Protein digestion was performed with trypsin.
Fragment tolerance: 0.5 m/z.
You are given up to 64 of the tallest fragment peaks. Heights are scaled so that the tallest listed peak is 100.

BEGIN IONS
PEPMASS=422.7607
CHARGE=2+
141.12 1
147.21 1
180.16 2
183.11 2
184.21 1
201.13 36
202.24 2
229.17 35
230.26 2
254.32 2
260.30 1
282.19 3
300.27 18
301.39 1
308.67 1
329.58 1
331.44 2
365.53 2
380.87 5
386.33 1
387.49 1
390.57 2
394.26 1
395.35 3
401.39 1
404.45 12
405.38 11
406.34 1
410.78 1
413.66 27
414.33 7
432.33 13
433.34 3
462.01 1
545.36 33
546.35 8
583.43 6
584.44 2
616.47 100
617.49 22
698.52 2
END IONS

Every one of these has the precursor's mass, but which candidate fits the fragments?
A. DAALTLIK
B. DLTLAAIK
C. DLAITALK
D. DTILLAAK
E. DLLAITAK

The answer is C, DLAITALK.

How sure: 0.99
Peak identities:
mz,ion
201.13,a2
229.17,b2
282.19,b3-H2O
300.27,b3
331.44,y3
395.35,b4-H2O
413.66,precursor-H2O++
432.33,y4
433.34,y4 M+1
545.36,y5
546.35,y5 M+1
616.47,y6
617.49,y6 M+1